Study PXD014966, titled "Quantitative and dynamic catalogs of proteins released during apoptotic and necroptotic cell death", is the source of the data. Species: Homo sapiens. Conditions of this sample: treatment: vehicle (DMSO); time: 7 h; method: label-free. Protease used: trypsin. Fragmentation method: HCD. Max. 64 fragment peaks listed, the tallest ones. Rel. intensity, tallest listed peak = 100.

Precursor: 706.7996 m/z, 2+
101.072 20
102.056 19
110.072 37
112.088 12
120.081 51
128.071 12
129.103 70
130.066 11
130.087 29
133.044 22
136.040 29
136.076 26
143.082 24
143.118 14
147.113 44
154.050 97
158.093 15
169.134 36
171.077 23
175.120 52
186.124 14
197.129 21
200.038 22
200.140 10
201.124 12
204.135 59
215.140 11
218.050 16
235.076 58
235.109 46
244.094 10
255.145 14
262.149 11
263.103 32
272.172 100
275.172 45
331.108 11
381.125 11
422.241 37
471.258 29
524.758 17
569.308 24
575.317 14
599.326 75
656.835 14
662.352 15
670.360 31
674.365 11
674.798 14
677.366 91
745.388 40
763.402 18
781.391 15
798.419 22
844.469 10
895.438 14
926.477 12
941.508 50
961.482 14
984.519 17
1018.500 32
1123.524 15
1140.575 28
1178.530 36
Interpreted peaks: y1 +K (147.113), y2 +G (204.135), y3 +A (275.172), y4 +F (422.241), y5 +F (569.308), y6 +T (670.360), y7 +Q (798.419), y8 +Y (961.482), y9 +G (1018.500), y10 +C(+57.02) (1178.530), b2 +SM(+15.99) (235.076), y1-H2O (129.103), y1-NH3 (130.087), y2-H2O (186.124), y7-NH3 (781.391), b2-CH4SO (171.077), b3-CH4SO (331.108), internal-C(+57.02)GY (381.125), imm. Q (101.072), imm. F (120.081), imm. C(cam) (133.044), imm. Y (136.076)
Potential peptides:
* SM(+15.99)C(+57.02)GYQTFFAGK | confident, 99%
Monoisotopic mass: 1411.5901 Da
Mass error: -3.8 ppm
Matched intensity: 38%
Cleavages seen: 10 of 11
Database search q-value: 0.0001
Source protein: N-acetylglucosamine-6-sulfatase (GNS, P15586)
Protein positions: 138-149
Probable second peptide in the scan: GTHTGVWVGVSGSETSEALSR, charge 3, m/z 706.35; its peaks: y1 (175.120), y2 (262.149), y5 (575.317), y6 (662.352), y7 (763.402), y11 (1123.524)